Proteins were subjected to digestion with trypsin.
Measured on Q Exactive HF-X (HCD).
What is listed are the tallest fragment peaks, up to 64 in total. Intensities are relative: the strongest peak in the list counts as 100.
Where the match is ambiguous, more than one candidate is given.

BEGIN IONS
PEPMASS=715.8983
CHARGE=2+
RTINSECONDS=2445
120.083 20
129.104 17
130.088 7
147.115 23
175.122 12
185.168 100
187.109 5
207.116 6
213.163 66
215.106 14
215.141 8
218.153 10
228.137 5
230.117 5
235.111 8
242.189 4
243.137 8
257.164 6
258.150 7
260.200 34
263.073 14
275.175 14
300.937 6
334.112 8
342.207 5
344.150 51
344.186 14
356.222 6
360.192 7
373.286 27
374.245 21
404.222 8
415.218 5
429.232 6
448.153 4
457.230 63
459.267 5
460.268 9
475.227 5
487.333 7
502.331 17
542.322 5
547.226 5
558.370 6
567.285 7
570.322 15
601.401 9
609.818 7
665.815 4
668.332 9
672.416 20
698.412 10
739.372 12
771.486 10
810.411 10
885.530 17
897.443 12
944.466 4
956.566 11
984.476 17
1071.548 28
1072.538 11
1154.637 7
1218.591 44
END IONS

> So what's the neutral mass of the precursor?
The expression (m/z − 1.00728) × 2 evaluates to 1429.782 Da.

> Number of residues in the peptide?
The peptide has 13 residues.

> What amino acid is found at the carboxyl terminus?
Lysine [K].

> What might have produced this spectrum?
LVM(ox)DANVNAIVQK (99%)

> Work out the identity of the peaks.
147.115,y1
275.175,y2
374.245,y3
487.333,y4
558.370,y5
672.416,y6
771.486,y7
885.530,y8
956.566,y9
609.818,y11^2+
213.163,b2
475.227,b4
944.466,b9
129.104,y1-18
130.088,y1-17
257.164,y2-18
258.150,y2-17
1154.637,y11-64
185.168,a2
334.112,internal-M(ox)DA
448.153,internal-M(ox)DAN
Probably mixed in: IVFSSSAATYGEAK, charge 2, m/z 715.87; its peaks: y2 218.153, y4 404.222, y5 567.285, y6 668.332, y7 739.372, y8 810.411, y9 897.443, y10 984.476